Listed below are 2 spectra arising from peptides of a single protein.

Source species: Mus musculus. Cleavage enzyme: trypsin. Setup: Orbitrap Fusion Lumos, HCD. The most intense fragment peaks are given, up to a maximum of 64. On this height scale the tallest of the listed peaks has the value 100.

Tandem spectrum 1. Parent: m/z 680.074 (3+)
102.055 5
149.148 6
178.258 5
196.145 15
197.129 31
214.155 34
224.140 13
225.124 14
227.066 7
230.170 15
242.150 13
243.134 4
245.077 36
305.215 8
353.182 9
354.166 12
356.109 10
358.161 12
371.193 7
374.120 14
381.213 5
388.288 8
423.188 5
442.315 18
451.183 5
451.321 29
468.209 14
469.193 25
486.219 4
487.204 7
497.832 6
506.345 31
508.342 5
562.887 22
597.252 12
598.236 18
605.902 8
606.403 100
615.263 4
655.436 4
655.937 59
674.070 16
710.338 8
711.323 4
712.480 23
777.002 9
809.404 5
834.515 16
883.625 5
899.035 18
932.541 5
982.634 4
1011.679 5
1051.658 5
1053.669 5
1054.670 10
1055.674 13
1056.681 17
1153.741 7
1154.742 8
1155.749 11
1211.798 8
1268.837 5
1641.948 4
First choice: QLEDELVSLQK(+304.21)K(+304.21) [secure, 99%]
Assignments: 606.403 is y5(2+), 655.937 is y6(2+), 245.077 is internal ED, 214.155 is a2, 506.345 is y3(2+), 451.321 is y1, 469.193 is b4-NH3, 712.480 is y7(2+), 562.887 is y4(2+), 899.035 is y10(2+), 442.315 is y2(2+), 598.236 is b5-NH3, 674.070 is precursor-H2O(3+), 834.515 is y9(2+), 468.209 is b4-H2O, 225.124 is b2-NH3, 374.120 is internal EDE, 224.140 is b2-H2O, 242.150 is b2, 358.161 is internal LED, 597.252 is b5-H2O, 354.166 is b3-NH3, 356.109 is internal EDE-H2O, 777.002 is y8(2+), 353.182 is b3-H2O, 710.338 is b6-H2O, 1211.798 is y5, 305.215 is tag ion, 371.193 is b3, 487.204 is internal LEDE, 227.066 is internal ED-H2O, 497.832 is y3-NH3(2+), 883.625 is y2, 102.055 is immonium E, 809.404 is b7-H2O, 1011.679 is y3, 243.134 is internal LE, 615.263 is b5, 711.323 is b6-NH3, 486.219 is b4

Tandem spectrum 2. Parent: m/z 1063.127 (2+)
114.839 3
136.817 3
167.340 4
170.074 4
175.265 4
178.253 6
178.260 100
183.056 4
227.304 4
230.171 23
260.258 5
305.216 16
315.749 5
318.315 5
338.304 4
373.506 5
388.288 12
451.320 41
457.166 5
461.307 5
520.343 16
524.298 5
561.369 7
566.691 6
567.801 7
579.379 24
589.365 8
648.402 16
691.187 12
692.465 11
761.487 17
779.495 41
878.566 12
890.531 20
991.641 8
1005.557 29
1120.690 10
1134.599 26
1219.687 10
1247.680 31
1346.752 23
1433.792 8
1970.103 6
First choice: SK(+304.21)QLEDELVSLQK(+304.21) [secure, 99%]
Assignments: 451.320 is y1, 779.495 is y4, 1247.680 is b8, 1005.557 is b6, 1134.599 is b7, 579.379 is y2, 1346.752 is b9, 890.531 is b5, 761.487 is b4, 305.216 is tag ion, 520.343 is b2, 648.402 is b3, 878.566 is y5, 692.465 is y3, 1120.690 is y7, 1219.687 is a8, 991.641 is y6, 1433.792 is b10, 567.801 is b7(2+), 561.369 is y2-H2O

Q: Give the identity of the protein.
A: Tropomyosin alpha-1 chain (Tpm1, P58771).

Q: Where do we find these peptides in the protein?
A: SKQLEDELVSLQK (36-48), QLEDELVSLQKK (38-49).

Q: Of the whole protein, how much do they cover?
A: 5%, that is 14 of 284 residues.